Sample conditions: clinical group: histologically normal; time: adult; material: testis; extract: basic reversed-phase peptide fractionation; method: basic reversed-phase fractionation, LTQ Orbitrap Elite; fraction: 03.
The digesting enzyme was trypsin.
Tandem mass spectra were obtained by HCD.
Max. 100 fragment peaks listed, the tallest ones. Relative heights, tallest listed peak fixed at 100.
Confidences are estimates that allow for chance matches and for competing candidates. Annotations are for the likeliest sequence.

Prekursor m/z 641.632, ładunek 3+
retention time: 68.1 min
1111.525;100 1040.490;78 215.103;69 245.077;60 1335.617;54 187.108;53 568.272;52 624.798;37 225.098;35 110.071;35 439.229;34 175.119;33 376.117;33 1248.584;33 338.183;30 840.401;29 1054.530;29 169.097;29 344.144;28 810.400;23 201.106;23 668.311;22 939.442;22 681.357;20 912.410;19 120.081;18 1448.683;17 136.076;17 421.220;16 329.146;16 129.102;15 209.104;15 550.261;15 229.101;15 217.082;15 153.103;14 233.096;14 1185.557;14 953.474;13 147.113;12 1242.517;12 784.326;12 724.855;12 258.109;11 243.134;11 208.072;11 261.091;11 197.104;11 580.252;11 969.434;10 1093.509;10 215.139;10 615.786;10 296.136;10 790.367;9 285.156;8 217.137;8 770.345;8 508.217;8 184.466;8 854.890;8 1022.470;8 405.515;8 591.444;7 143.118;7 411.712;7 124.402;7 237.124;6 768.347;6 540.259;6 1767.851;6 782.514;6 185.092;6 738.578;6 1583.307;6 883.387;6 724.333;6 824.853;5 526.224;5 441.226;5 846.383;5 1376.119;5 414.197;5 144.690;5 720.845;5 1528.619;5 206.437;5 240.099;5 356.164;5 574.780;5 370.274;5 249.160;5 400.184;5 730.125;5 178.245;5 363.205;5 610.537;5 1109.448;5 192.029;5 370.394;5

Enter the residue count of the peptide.
Length: 16 residues.

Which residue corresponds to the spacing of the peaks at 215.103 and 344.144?
The observed gap, 129.041, agrees with the residue mass of glutamate (E), 129.043.

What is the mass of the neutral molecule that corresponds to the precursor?
It comes to 1921.874 Da, via (m/z − 1.00728) × 3.

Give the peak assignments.
y1 at 175.12; y2 at 338.18; y3 at 439.23; y4 at 568.27; y5 at 681.36; y6 at 810.40; y7 at 939.44; y8 at 1040.49; y9 at 1111.53; y10 at 1248.58; y10 2+ at 624.80; y11 at 1335.62; y11 2+ at 668.31; y12 2+ at 724.86; y13 2+ at 790.37; y14 2+ at 854.89; y15 2+ at 912.41; b2 at 215.10; b3 at 344.14; y3-H2O at 421.22; y4-H2O at 550.26; y8-H2O at 1022.47; y9-H2O at 1093.51; y10-H2O 2+ at 615.79; y14-NH3 2+ at 846.38; a2 at 187.11; int. SH-CO at 197.10; int. HA at 209.10; int. EL-CO at 215.14; int. DE-CO at 217.08; int. SH at 225.10; int. EM-CO at 233.10; int. EL at 243.13; int. DE at 245.08; int. EM at 261.09; int. SHA at 296.14; int. DEM at 376.12; immonium H at 110.07; immonium Y at 136.08

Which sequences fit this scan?
VDEMISHATEELETYR
Confidence in the match: very strong